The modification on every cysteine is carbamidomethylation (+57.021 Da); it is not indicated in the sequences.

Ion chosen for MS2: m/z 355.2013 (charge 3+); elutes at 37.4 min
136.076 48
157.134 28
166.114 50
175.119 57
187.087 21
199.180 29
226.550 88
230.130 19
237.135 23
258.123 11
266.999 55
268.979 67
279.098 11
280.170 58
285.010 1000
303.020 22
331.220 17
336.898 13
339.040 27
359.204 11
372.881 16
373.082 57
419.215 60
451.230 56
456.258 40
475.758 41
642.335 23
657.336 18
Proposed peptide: LLYDLDRR (confidence 0.99)
Modified residues: none
Bond coverage: 5 of 7
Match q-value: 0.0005
What each peak is:
136.076 48 (imm. Y)
157.134 28 (?)
166.114 50 (y2^2)
175.119 57 (y1)
187.087 21 (?)
199.180 29 (a2)
226.550 88 (?)
230.130 19 (?)
237.135 23 (?)
258.123 11 (?)
266.999 55 (?)
268.979 67 (?)
279.098 11 (?)
280.170 58 (y4^2)
285.010 1000 (?)
303.020 22 (?)
331.220 17 (y2)
336.898 13 (?)
339.040 27 (?)
359.204 11 (?)
372.881 16 (?)
373.082 57 (?)
419.215 60 (y6^2)
451.230 56 (?)
456.258 40 (?)
475.758 41 (y7^2)
642.335 23 (?)
657.336 18 (y5-17)

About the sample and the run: In terms of species, the sample is from Fomitopsis pinicola. The digest was prepared with trypsin. Instrument used: Orbitrap Exploris 480.